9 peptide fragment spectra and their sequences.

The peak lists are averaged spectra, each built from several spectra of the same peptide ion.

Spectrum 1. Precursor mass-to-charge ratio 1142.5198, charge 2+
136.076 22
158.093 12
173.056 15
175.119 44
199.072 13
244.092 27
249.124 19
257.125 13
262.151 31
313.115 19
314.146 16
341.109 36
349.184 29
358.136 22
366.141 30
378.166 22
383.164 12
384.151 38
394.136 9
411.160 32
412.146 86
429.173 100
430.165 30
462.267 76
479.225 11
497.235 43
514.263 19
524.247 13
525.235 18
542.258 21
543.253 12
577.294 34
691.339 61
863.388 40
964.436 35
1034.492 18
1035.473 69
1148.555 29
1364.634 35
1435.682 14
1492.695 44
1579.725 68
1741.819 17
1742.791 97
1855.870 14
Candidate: N[+0.9840]GANAIYSGASEIATGN[+0.9840]NDLSSR
Est. probability: 0.85
Close rivals: N[+0.9840]GANAIYSGASEIATGNN[+0.9840]DLSSR - 0.15
PTMs: deamidation on N1 and deamidation on N17
Marked peaks (top candidate): 136.076: Y immonium | 158.093: y1-NH3+ | 173.056: b2+ | 175.119: y1+ | 244.092: b3+ | 257.125: int(ANA) | 262.151: y2+ | 314.146: int(GANA) | 341.109: b4-NH3+ | 349.184: y3+ | 358.136: b4+ | 411.160: b5-H2O+ | 412.146: b5-NH3+ | 429.173: b5+ | 462.267: y4+ | 514.263: a6+ | 524.247: b6-H2O+ | 525.235: b6-NH3+ | 542.258: b6+ | 543.253: b6+ isotope | 577.294: y5+ | 691.339: y6+ | 863.388: y8+ | 964.436: y9+ | 1035.473: y10+ | 1148.555: y11+ | 1364.634: y13+ | 1492.695: y15+ | 1579.725: y16+ | 1742.791: y17+ | 1855.870: y18+

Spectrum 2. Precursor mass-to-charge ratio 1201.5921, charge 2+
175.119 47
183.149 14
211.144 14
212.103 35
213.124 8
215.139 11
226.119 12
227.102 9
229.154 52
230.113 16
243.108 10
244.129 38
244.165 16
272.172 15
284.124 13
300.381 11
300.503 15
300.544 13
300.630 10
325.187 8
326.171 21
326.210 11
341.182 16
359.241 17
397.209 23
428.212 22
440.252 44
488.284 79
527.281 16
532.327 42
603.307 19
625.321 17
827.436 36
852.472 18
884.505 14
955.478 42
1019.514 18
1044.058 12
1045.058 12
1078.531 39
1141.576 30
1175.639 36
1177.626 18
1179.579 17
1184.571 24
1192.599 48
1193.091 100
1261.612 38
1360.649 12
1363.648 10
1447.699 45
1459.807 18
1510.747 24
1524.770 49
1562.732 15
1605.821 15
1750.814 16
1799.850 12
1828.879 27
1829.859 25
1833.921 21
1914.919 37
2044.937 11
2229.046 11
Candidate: NQWAALRDSVPMTLSEDEIAR
Est. probability: 0.90
PTMs: none
Marked peaks: 175.119: y1+ | 243.108: b2+ | 359.241: y3+ | 488.284: y4+ | 603.307: y5+ | 955.478: b8+ | 1141.576: b10+ | 1192.599: prec-H2O++ | 1193.091: prec-NH3++ | 1261.612: y11+ | 1447.699: y13+ | 1562.732: y14+ | 1799.850: b16+ | 1914.919: b17+

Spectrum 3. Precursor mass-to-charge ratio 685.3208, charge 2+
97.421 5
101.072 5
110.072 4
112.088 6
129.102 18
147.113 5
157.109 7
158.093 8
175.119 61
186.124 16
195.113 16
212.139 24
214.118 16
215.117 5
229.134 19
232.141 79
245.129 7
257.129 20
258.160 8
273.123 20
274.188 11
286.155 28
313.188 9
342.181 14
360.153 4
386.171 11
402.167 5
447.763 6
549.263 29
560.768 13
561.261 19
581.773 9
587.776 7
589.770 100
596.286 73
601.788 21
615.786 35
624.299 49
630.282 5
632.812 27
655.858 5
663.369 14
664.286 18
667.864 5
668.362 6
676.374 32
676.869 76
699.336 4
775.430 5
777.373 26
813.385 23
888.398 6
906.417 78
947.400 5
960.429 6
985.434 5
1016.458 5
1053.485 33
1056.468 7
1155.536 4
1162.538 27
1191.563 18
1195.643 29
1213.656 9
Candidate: N[+0.9840]VVAGDPSPDGQGR
Est. probability: 0.90
PTMs: deamidation on N1
Marked peaks: 101.072: Q immonium | 112.088: R-NH3 immonium | 157.109: y1-H2O+ | 158.093: y1-NH3+ | 175.119: y1+ | 215.117: y2-NH3+ | 232.141: y2+ | 813.385: y8+ | 985.434: y10+ | 1056.468: y11+ | 1155.536: y12+

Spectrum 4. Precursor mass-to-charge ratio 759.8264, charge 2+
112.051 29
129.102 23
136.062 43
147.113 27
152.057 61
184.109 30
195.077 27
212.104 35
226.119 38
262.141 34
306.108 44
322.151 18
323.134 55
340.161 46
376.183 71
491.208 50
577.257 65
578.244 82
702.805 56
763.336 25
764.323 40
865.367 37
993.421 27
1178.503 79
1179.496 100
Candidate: NPQGEQTWSN[+0.9840]NDK
Est. probability: 0.85
Close rivals: NPQGEQTWSNN[+0.9840]DK - 0.15
PTMs: deamidation on N10
Marked peaks (top candidate): 129.102: y1-H2O+ | 147.113: y1+ | 184.109: a2+ | 195.077: b2-NH3+ | 212.104: b2+ | 226.119: int(PQ) | 262.141: y2+ | 322.151: b3-H2O+ | 323.134: b3-NH3+ | 340.161: b3+ | 376.183: y3+ | 491.208: y4+ | 578.244: y5+ | 702.805: y12++ | 764.323: y6+ | 865.367: y7+ | 993.421: y8+ | 1179.496: y10+

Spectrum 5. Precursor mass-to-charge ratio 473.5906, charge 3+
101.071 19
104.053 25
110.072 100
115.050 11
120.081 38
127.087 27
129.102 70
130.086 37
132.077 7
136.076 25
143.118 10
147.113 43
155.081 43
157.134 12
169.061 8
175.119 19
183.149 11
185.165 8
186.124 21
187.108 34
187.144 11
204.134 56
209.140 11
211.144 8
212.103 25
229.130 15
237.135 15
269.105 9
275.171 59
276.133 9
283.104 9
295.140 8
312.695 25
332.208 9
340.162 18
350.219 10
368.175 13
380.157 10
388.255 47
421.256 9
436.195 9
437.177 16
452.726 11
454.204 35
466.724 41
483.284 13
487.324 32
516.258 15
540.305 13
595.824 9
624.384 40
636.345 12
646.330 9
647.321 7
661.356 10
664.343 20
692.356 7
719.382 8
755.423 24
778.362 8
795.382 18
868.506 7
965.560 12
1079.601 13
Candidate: PGGQGGPLMHVIAGK
Est. probability: 0.99
PTMs: none
Marked peaks: 101.071: Q immonium | 104.053: M immonium | 110.072: H immonium | 115.050: int(GG) | 127.087: a2+ | 129.102: y1-H2O+ | 130.086: y1-NH3+ | 147.113: y1+ | 155.081: b2+ | 183.149: int(PL-CO) | 186.124: y2-H2O+ | 187.108: y2-NH3+ | 204.134: y2+ | 209.140: int(HV-CO) | 211.144: int(PL) | 212.103: b3+ | 237.135: int(HV) | 269.105: int(MH) | 275.171: y3+ | 312.695: y6++ | 340.162: b4+ | 350.219: int(HVI) | 368.175: int(MHV) | 380.157: b5-NH3+ | 388.255: y4+ | 421.256: int(HVIA) | 436.195: b6-H2O+ | 437.177: b6-NH3+ | 454.204: b6+ | 466.724: b10++ | 483.284: y9++ | 487.324: y5+ | 516.258: b11++ | 540.305: y11++ | 595.824: y12-NH3++ | 624.384: y6+ | 636.345: a8+ | 646.330: b8-H2O+ | 647.321: b8-NH3+ | 661.356: y14++ | 664.343: b8+ | 755.423: y7+ | 778.362: b9-NH3+ | 795.382: b9+ | 868.506: y8+ | 965.560: y9+ | 1079.601: y11+

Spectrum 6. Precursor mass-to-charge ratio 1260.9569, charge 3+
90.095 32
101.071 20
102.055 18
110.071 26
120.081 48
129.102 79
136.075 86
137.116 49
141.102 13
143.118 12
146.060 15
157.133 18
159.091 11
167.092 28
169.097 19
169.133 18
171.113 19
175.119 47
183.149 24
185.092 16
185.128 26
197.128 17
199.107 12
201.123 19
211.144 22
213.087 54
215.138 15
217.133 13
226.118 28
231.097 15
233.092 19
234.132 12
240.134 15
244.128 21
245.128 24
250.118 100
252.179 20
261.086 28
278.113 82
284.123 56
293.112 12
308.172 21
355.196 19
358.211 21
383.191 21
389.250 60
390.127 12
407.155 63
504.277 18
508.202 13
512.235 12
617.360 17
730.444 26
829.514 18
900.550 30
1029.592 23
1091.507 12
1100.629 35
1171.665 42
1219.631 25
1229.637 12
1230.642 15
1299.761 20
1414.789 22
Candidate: NYETPDAVEASQKGSNDFVTNVDKAAEAVIIDTIR
Est. probability: 0.90
PTMs: none
Marked peaks: 101.071: Q immonium | 102.055: E immonium | 120.081: F immonium | 136.075: Y immonium | 143.118: int(AV-CO) | 171.113: int(AV) | 175.119: y1+ | 185.092: int(PD-CO) | 197.128: int(TI-H2O) | 199.107: int(TP) | 201.123: int(VT) | 213.087: int(PD) | 215.138: int(TI) | 231.097: int(ET) | 244.128: y4-NH3++ | 250.118: a2+ | 261.086: b2-NH3+ | 278.113: b2+ | 284.123: int(PDA) | 293.112: int(YE) | 383.191: int(PDAV) | 389.250: y3+ | 390.127: b3-NH3+ | 407.155: b3+ | 504.277: y4+ | 508.202: b4+ | 512.235: int(PDAVE) | 617.360: y5+ | 730.444: y6+ | 829.514: y7+ | 900.550: y8+ | 1029.592: y9+ | 1100.629: y10+ | 1171.665: y11+ | 1229.637: y23-H2O++ | 1299.761: y12+ | 1414.789: y13+

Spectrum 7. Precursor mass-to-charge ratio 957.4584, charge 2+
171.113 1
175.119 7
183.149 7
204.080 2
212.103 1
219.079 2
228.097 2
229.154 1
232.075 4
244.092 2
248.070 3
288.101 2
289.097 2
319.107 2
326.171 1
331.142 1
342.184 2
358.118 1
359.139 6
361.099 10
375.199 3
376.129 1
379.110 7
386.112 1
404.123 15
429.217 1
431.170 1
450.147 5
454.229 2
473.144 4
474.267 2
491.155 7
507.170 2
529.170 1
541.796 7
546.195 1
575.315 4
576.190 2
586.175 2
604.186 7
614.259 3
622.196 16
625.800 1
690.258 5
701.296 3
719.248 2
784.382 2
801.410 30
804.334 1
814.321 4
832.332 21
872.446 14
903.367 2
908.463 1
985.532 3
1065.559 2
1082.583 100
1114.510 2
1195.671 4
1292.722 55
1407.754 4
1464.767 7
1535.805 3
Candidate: MSC[+57.0215]AGDPIPLAPETVAER
Est. probability: 0.99
PTMs: carbamidomethylation on C3
Marked peaks: 171.113: int(VA) | 175.119: y1+ | 204.080: int(C[+57.0215]A-CO) | 219.079: b2+ | 232.075: int(C[+57.0215]A) | 244.092: int(AGD) | 248.070: int(SC[+57.0215]) | 289.097: int(C[+57.0215]AG) | 319.107: int(SC[+57.0215]A) | 326.171: int(DPI) | 361.099: b3-H2O+ | 375.199: y3+ | 376.129: int(SC[+57.0215]AG) | 379.110: b3+ | 404.123: int(C[+57.0215]AGD) | 450.147: b4+ | 474.267: y4+ | 507.170: b5+ | 541.796: y10++ | 575.315: y5+ | 604.186: b6-H2O+ | 622.196: b6+ | 719.248: b7+ | 784.382: y7-NH3+ | 801.410: y7+ | 804.334: a8+ | 814.321: b8-H2O+ | 832.332: b8+ | 872.446: y8+ | 985.532: y9+ | 1065.559: y10-NH3+ | 1082.583: y10+ | 1195.671: y11+ | 1292.722: y12+ | 1407.754: y13+ | 1464.767: y14+ | 1535.805: y15+

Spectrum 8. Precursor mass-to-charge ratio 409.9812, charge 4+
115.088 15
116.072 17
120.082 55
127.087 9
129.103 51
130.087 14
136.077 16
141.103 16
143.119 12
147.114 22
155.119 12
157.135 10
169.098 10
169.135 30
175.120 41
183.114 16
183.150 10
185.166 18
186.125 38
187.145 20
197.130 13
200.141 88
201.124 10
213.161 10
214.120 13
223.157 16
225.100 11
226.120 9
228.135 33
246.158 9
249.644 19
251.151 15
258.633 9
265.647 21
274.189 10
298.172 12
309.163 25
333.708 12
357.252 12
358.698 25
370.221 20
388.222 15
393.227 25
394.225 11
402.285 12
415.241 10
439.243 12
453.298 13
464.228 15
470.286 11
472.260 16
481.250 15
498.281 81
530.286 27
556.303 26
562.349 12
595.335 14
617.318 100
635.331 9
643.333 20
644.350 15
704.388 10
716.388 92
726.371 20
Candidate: NVRQPVNIVSHFAR
Est. probability: 0.99
PTMs: none
Marked peaks: 120.082: F immonium | 169.135: int(PV-CO) | 175.120: y1+ | 185.166: int(IV-CO) | 186.125: a2+ | 197.130: int(PV) | 200.141: int(NI-CO) | 213.161: int(IV) | 214.120: b2+ | 225.100: int(SH) | 226.120: int(QP) | 228.135: int(NI) | 246.158: y2+ | 249.644: b4++ | 265.647: y4++ | 298.172: b5++ | 309.163: y5++ | 358.698: y6++ | 370.221: b3+ | 393.227: y3+ | 394.225: y3+ isotope | 415.241: y7++ | 470.286: a4+ | 472.260: y8++ | 481.250: b4-NH3+ | 498.281: b4+ | 530.286: y4+ | 595.335: b5+ | 617.318: y5+ | 716.388: y6+

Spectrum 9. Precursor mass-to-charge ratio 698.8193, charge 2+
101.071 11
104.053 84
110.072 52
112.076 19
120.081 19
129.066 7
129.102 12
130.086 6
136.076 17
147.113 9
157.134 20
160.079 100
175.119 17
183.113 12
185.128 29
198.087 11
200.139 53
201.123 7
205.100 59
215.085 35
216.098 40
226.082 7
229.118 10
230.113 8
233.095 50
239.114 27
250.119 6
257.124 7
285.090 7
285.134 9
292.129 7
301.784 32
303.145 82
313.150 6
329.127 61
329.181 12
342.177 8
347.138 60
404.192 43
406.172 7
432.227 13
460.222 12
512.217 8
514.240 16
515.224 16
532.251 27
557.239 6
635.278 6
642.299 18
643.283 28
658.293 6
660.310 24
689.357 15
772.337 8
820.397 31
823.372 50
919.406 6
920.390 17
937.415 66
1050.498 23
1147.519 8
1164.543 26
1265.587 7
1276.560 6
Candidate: MTNLNYQQTHF
Est. probability: 0.99
PTMs: none
Marked peaks: 101.071: Q immonium | 104.053: M immonium | 110.072: H immonium | 120.081: F immonium | 136.076: Y immonium | 198.087: int(TN-H2O) | 205.100: a2+ | 215.085: b2-H2O+ | 216.098: int(TN) | 230.113: int(QT) | 233.095: b2+ | 239.114: int(TH) | 257.124: int(QQ) | 285.134: y2-H2O+ | 292.129: int(YQ) | 303.145: y2+ | 329.127: b3-H2O+ | 329.181: int(TNL) | 342.177: int(NLN) | 347.138: b3+ | 404.192: y3+ | 406.172: int(NYQ) | 432.227: a4+ | 460.222: b4+ | 514.240: y4-H2O+ | 515.224: y4-NH3+ | 532.251: y4+ | 557.239: b5-NH3+ | 642.299: y5-H2O+ | 643.283: y5-NH3+ | 660.310: y5+ | 823.372: y6+ | 919.406: y7-H2O+ | 920.390: y7-NH3+ | 937.415: y7+ | 1050.498: y8+ | 1147.519: y9-NH3+ | 1164.543: y9+ | 1265.587: y10+

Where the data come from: Taxonomy: Escherichia coli. MS2 fragmentation method: HCD.